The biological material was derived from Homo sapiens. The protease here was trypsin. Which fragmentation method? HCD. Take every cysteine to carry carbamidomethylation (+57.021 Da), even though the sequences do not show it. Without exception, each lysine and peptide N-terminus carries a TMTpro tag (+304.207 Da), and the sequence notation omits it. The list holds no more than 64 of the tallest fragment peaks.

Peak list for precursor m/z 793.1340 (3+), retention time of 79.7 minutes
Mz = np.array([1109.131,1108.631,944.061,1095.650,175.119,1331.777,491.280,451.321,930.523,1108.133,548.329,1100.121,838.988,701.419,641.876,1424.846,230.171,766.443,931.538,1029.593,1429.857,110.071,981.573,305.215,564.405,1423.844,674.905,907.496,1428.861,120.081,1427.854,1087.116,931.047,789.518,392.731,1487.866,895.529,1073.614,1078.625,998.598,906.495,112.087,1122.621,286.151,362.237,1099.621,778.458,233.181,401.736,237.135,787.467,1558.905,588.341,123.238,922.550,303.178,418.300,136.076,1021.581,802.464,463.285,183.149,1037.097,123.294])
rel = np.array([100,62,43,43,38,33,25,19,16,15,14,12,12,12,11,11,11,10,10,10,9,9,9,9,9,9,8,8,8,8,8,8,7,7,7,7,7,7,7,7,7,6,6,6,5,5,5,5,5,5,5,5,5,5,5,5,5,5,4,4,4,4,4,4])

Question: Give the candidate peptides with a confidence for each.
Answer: GEPLTAGVPRPPSLLATLQR
P(correct): 0.99

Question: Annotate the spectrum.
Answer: imm R-NH3 at 112.087 | y1+ at 175.119 | y2-NH3+ at 286.151 | y2+ at 303.178 | whole tag at 305.215 | b1+ at 362.237 | a2+ at 463.285 | b2+ at 491.280 | y10++ at 548.329 | b10++ at 641.876 | y12++ at 674.905 | b4+ at 701.419 | precursor-NH3+++ at 787.467 | b5+ at 802.464 | b14++ at 838.988 | b15++ at 895.529 | b7+ at 930.523 | b16++ at 931.047 | y18++ at 944.061 | b17++ at 981.573 | y9+ at 998.598 | b8+ at 1029.593 | y10-NH3+ at 1078.625 | y10+ at 1095.650 | b9-H2O+ at 1108.631 | y12-NH3+ at 1331.777 | y13-H2O+ at 1429.857 | y14-NH3+ at 1487.866 | y15-NH3+ at 1558.905

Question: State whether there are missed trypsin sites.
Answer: There are none.

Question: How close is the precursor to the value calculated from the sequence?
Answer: The computed m/z is 793.1344; the error is therefore -0.5 ppm.

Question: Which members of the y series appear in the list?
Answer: y1, y2, y9, y10, y12 and y18.

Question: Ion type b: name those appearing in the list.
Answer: b1, b2, b4, b5, b7, b8, b10, b14, b15, b16 and b17.